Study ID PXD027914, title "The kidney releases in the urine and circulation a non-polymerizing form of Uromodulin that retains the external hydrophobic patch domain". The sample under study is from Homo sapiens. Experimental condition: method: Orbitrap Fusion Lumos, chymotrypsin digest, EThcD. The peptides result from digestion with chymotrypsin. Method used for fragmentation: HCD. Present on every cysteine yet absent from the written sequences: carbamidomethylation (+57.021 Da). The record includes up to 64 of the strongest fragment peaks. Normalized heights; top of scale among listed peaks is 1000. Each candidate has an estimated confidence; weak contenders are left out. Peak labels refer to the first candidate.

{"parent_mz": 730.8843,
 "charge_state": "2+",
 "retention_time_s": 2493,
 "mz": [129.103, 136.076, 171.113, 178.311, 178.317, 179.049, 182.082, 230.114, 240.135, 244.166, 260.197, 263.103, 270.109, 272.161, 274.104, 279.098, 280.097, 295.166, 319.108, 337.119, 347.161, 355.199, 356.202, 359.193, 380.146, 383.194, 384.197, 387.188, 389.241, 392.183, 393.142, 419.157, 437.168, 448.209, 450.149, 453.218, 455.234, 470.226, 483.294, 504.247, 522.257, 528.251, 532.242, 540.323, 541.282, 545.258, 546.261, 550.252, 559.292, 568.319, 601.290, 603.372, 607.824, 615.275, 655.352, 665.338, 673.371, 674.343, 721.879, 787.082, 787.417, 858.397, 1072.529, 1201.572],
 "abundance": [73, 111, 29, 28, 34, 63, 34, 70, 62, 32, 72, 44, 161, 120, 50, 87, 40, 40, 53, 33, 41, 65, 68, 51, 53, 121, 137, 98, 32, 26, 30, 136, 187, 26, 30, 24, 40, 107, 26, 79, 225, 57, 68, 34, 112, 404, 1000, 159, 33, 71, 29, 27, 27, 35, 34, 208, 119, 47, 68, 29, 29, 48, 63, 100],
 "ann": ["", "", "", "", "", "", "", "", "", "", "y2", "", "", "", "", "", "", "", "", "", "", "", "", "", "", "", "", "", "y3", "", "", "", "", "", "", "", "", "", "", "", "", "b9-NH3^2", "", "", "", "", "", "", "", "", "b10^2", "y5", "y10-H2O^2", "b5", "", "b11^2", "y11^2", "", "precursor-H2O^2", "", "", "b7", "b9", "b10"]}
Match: DLRDDKDTIEKL 99%
Modified residues: none
Calculated monoisotopic mass: 1459.7518 Da
Neutral mass: 1459.754 Da
Stretches of unproven order: L2-D5, K6-D7, T8-I9